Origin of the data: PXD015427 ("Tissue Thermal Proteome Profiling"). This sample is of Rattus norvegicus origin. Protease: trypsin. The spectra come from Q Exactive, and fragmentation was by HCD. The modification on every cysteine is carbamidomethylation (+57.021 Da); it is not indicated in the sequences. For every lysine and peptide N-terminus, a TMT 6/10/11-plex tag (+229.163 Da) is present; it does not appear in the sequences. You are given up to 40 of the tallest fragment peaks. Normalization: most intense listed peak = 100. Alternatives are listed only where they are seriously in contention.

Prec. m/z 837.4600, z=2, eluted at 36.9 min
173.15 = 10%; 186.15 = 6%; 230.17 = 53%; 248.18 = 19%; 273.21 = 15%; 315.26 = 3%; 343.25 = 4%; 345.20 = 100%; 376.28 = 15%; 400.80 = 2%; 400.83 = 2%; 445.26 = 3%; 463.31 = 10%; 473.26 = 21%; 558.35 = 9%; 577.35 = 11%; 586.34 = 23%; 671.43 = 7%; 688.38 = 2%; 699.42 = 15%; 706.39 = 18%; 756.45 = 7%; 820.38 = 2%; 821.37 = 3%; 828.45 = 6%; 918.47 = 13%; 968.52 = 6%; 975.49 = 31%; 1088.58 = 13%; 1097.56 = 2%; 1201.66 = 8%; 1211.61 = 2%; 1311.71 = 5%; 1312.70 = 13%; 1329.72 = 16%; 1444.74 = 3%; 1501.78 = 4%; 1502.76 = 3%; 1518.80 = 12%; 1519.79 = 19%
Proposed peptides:
  N(deam)QLLGPDENSK (confidence 99%)
Modified residues: deamidation on N1; Chemical formula: C66[13C]8H122N16[15N]2O25; Calculated monoisotopic mass: 1672.9038 Da; Explained intensity: 79%; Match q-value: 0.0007; Precursor neutral mass: 1672.905 Da; Residues the ladder does not order: P6-D7
Fragment assignments:
173.15 = 10% <?>; 186.15 = 6% <?>; 230.17 = 53% <intact tag>; 248.18 = 19% <?>; 273.21 = 15% <?>; 315.26 = 3% <?>; 343.25 = 4% <?>; 345.20 = 100% <b1>; 376.28 = 15% <y1>; 400.80 = 2% <?>; 400.83 = 2% <?>; 445.26 = 3% <a2>; 463.31 = 10% <y2>; 473.26 = 21% <b2>; 558.35 = 9% <a3>; 577.35 = 11% <y3>; 586.34 = 23% <b3>; 671.43 = 7% <a4>; 688.38 = 2% <y4-18>; 699.42 = 15% <b4>; 706.39 = 18% <y4>; 756.45 = 7% <b5>; 820.38 = 2% <?>; 821.37 = 3% <?>; 828.45 = 6% <prec-18^2>; 918.47 = 13% <y6>; 968.52 = 6% <b7>; 975.49 = 31% <y7>; 1088.58 = 13% <y8>; 1097.56 = 2% <b8>; 1201.66 = 8% <y9>; 1211.61 = 2% <b9>; 1311.71 = 5% <y10-18>; 1312.70 = 13% <y10-17>; 1329.72 = 16% <y10>; 1444.74 = 3% <?>; 1501.78 = 4% <?>; 1502.76 = 3% <?>; 1518.80 = 12% <?>; 1519.79 = 19% <?>